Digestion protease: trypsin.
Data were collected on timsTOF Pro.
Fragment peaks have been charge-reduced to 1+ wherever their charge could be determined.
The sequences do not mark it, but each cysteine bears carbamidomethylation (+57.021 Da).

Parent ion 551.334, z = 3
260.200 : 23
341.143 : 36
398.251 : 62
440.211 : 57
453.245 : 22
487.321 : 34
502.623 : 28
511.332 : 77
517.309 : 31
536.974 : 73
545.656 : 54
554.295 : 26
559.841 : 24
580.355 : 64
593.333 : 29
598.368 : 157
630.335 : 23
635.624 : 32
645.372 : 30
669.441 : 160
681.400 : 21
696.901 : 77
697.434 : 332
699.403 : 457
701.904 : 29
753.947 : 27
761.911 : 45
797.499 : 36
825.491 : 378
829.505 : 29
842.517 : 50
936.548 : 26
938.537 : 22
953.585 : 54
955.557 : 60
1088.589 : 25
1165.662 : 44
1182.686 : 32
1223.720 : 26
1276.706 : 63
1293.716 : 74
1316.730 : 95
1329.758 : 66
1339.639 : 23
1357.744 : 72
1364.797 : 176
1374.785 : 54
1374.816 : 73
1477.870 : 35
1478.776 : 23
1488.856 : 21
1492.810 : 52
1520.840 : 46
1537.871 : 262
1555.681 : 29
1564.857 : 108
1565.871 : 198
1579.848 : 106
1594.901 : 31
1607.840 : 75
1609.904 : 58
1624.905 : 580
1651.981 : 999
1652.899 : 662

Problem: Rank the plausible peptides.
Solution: RLQLSVQKPDQVIK 99%

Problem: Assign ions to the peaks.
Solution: 260.20: y2 | 341.14: PDQ internal | 398.25: b3 | 440.21: PDQV internal | 487.32: y4 | 511.33: b4 | 517.31: b9-17(2+) | 545.66: precursor-17(3+) | 580.36: b5-18 | 598.37: b5 | 669.44: a6 | 681.40: y6-18 | 696.90: b12(2+) | 697.43: b6 | 699.40: y6 | 797.50: a7 | 825.49: b7 | 936.55: b8-17 | 938.54: y8-17 | 953.59: b8 | 955.56: y8 | 1165.66: b10 | 1276.71: b11-17 | 1293.72: b11 | 1364.80: y12-18 | 1374.79: b12-18 | 1477.87: y13-18 | 1488.86: b13-17 | 1651.98: precursor

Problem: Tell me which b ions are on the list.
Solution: b3, b4, b5, b6, b7, b8, b10, b11 and b12.

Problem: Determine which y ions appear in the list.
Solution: y2, y4, y6 and y8.

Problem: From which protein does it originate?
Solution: Mediator of RNA polymerase II transcription subunit 28 (Med28, Q920D3), residues 99 to 112.

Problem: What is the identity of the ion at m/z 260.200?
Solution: The m/z 260.200 peak is y2, meaning the last 2 residues (IK), charge 1+.